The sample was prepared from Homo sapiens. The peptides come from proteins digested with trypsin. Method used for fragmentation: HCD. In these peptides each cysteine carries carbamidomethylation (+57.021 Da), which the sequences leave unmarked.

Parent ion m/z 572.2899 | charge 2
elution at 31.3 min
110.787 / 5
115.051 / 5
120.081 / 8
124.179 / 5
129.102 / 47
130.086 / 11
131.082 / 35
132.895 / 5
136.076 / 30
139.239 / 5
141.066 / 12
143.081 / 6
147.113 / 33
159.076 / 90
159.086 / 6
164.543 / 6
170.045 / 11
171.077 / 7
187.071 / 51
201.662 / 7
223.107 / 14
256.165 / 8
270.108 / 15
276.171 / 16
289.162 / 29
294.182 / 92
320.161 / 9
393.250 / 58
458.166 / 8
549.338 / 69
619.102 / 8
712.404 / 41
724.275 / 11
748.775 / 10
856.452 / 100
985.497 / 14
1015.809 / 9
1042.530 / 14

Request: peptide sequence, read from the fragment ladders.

Charge 2+ and m/z 572.2899 put the neutral mass of the precursor at 1142.565 Da.

Reading from the C-terminal end, the y series starts at water plus a proton (19.018):
y1 147.113: +128.095 = K
y2 294.182: +147.069 = F
y3 393.250: +99.068 = V
y? 549.338: +156.088 = maybe R, or G + V; order not shown
y? 712.404: +163.066 = Y
y? 856.452: +144.048 = maybe G + S; order not shown
y? 985.497: +129.045 = E
y? 1042.530: +57.033 = G
Subtract the last y ion from the whole peptide (MH+): 101.04 = T

From these steps alone: TGE(144.048 Da)Y(156.088 Da)VFK.

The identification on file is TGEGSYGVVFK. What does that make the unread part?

144.048 Da is GS, whose residues add up to 144.053.
156.088 Da is GV, whose residues add up to 156.090.
The whole peptide comes to 1142.561 Da, against 1142.565 measured.

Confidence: firm, 99%
Identified fragments: 147.113 y1, 294.182 y2, 393.250 y3, 549.338 y5, 712.404 y6, 856.452 y8, 985.497 y9, 1042.530 y10, 159.076 b2, 129.102 y1-18, 130.086 y1-17, 276.171 y2-18, 141.066 b2-18, 270.108 b3-18, 131.082 a2, 187.071 int GE, 256.165 int GVV, 320.161 int YGV, 120.081 Imm-F, 136.076 Imm-Y